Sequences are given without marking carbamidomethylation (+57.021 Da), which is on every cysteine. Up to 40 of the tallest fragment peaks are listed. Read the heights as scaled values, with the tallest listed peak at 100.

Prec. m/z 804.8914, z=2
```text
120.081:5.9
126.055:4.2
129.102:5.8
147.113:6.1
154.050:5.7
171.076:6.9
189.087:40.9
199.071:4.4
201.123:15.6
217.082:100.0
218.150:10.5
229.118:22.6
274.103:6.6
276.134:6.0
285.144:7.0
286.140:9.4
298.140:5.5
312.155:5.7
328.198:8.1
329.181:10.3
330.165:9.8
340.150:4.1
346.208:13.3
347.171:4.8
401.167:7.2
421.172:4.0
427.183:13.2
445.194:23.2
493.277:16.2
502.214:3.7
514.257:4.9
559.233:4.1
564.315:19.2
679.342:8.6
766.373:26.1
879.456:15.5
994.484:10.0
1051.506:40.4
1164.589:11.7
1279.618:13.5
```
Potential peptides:
1) SEIDLGDISDAFQAK 0.99
Monoisotopic mass: 1607.7679 Da
Mass error: +0.2 ppm
Matched intensity: 91%
Neutral mass: 1607.768 Da
Marked peaks: Imm-F (120.081), y(1)-H2O (129.102), y(1) (147.113), a(2) (189.087), b(2)-H2O (199.071), y(2)-NH3 (201.123), b(2) (217.082), y(2) (218.150), ID internal (229.118), SDA internal (274.103), FQ internal (276.134), DLG internal (286.140), b(3)-H2O (312.155), y(3)-H2O (328.198), y(3)-NH3 (329.181), b(3) (330.165), y(3) (346.208), AFQ internal (347.171), DLGD internal (401.167), SDAF internal (421.172), b(4)-H2O (427.183), b(4) (445.194), y(4) (493.277), y(5) (564.315), y(6) (679.342), y(7) (766.373), y(8) (879.456), y(9) (994.484), y(10) (1051.506), y(11) (1164.589), y(12) (1279.618)

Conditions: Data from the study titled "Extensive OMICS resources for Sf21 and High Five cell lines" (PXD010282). The study's record names Spodoptera frugiperda and Trichoplusia ni. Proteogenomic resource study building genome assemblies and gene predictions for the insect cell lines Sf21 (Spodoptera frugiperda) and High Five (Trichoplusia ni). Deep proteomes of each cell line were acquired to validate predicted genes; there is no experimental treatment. Proteolytic enzyme: trypsin. Peaks come from MaxQuant's processed lists, in which most multiply charged fragments are given as 1+.